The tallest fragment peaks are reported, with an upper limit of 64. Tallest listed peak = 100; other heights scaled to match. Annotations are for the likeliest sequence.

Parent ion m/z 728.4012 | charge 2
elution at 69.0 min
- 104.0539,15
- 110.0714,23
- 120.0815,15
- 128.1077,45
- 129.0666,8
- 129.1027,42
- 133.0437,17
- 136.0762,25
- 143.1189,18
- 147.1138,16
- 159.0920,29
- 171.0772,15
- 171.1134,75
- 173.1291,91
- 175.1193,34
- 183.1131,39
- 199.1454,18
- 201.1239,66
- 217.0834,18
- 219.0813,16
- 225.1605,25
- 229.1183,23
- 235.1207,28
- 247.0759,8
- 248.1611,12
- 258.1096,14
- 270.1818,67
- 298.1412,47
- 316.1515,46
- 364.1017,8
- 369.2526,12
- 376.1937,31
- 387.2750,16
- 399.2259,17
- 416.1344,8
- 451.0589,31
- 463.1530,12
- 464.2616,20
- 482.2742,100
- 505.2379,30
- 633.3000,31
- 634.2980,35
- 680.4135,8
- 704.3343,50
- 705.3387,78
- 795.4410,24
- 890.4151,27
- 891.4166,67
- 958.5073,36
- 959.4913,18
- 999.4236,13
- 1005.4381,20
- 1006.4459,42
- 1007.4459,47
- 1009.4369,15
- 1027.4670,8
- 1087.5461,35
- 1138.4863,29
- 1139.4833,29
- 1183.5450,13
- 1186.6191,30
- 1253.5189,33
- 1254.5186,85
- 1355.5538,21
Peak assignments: 147.11: y1, 248.16: y2, 482.27: y4, 680.41: y6, 795.44: y7, 958.51: y8, 1087.55: y9, 1186.62: y10, 171.11: b2, 270.18: b3, 369.25: b4, 129.10: y1-H2O, 464.26: y4-H2O, 143.12: a2, 399.23: int. AVVE, 110.07: imm. H, 136.08: imm. Y
Top hit: VAVVEYDVVPHTK [confident]
PTMs: none; Precursor error: +7.5 ppm; Share of listed intensity explained: 28%; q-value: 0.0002; From protein: VWFA domain-containing protein (NEMVEDRAFT_v1g242423, A7S2L7); Protein positions: 250-262

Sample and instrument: This one is from Nematostella vectensis. Three female polyps per tube frozen in liquid nitrogen, lysed in 8 M urea/400 mM ammonium bicarbonate, centrifuged, BCA assay; 10 µg protein analysed by LC-MS/MS on Q Exactive Plus, label-free quantification, technical triplicates. Conditions of this sample: material: whole polyps (3 females pooled); strain: North Carolina population; treatment: control (20 °C, normal conditions). The proteins underwent trypsin digestion. Method used for fragmentation: HCD.